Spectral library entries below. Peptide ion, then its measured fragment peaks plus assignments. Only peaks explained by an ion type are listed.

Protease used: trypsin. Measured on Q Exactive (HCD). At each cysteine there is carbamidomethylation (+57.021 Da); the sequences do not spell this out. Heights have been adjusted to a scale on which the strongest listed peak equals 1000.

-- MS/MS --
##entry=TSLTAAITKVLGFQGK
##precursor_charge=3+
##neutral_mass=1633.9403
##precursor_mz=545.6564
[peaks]
120.081 [936] "imm F"
129.102 [760] "y(1)-H2O"
130.086 [147] "y(1)-NH3"
143.081 [287] "int(AA)"
145.097 [178] "int(TA-CO)"
147.113 [273] "y(1)"
161.092 [941] "a(2)"
171.076 [249] "b(2)-H2O"
173.092 [348] "int(TA)"
173.128 [386] "int(SL-CO)"
186.123 [133] "y(2)-H2O"
187.144 [487] "int(LT-CO)"
189.087 [1000] "b(2)"
197.128 [229] "int(LT-H2O)"
201.123 [188] "int(SL)"
204.134 [516] "y(2)"
215.139 [479] "int(LT)"
230.150 [336] "int(TK)"
244.128 [536] "int(TAA)"
256.165 [141] "int(AAI)"
268.165 [232] "int(LTA-H2O)"
284.160 [394] "b(3)-H2O"
286.175 [138] "int(LTA)"
314.183 [128] "y(3)-H2O"
315.166 [199] "y(3)-NH3"
329.218 [214] "int(TKV)"
332.192 [185] "y(3)"
357.212 [387] "int(LTAA)"
442.302 [158] "int(ITKV)"
479.260 [134] "y(4)"
489.293 [139] "y(9)²⁺"
536.282 [612] "y(5)"
581.352 [265] "y(11)²⁺"
616.871 [275] "y(12)²⁺"
649.366 [545] "y(6)"
667.395 [438] "y(13)²⁺"
723.935 [175] "y(14)²⁺"
724.440 [181] "y(14)²⁺ 13C"
748.432 [464] "y(7)"
876.529 [283] "y(8)"
977.576 [640] "y(9)"
1090.665 [201] "y(10)"
1232.724 [123] "y(12)"
Conf.: very strong

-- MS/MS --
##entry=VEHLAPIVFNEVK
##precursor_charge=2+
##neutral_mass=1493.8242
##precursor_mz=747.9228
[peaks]
110.071 [751] "imm H"
120.081 [267] "imm F"
129.102 [654] "y(1)-H2O"
130.086 [153] "y(1)-NH3"
147.113 [302] "y(1)"
183.149 [59] "int(PI-CO)"
201.123 [83] "a(2)"
211.144 [88] "int(PI)"
223.155 [187] "int(HL-CO)"
244.092 [67] "int(NE)"
246.181 [273] "y(2)"
251.150 [386] "int(HL)"
262.118 [93] "int(FN)"
267.108 [195] "int(EH)"
310.212 [95] "int(PIV)"
322.187 [141] "int(HLA)"
348.167 [118] "b(3)-H2O"
366.176 [1000] "b(3)"
380.192 [88] "int(EHL)"
391.160 [83] "int(FNE)"
451.229 [78] "int(EHLA)"
451.265 [116] "a(4)"
479.261 [253] "b(4)"
489.266 [110] "y(4)"
522.303 [68] "a(5)"
550.298 [284] "b(5)"
633.863 [164] "y(11)²⁺"
636.334 [155] "y(5)"
700.364 [109] "int(PIVFNE)"
735.403 [104] "y(6)"
859.505 [71] "b(8)"
945.538 [578] "y(8)"
1016.576 [451] "y(9)"
1129.662 [174] "y(10)"
Conf.: very strong

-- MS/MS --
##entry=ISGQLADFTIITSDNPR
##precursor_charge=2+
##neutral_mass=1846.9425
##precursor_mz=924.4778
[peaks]
173.128 [107] "a(2)"
175.119 [214] "y(1)"
183.113 [94] "b(2)-H2O"
186.087 [227] "int(GQ)"
201.123 [325] "b(2)"
215.138 [123] "int(TI)"
240.134 [97] "b(3)-H2O"
255.144 [130] "y(2)-NH3"
272.171 [217] "y(2)"
273.119 [547] "int(SGQ)"
299.171 [112] "int(GQL)"
358.208 [127] "a(4)"
368.191 [102] "b(4)-H2O"
386.205 [473] "b(4)"
588.273 [259] "y(5)"
689.319 [501] "y(6)"
802.403 [666] "y(7)"
915.488 [407] "y(8)"
1016.535 [577] "y(9)"
1163.603 [575] "y(10)"
1278.630 [719] "y(11)"
1349.668 [1000] "y(12)"
1462.750 [386] "b(14)"
Conf.: very strong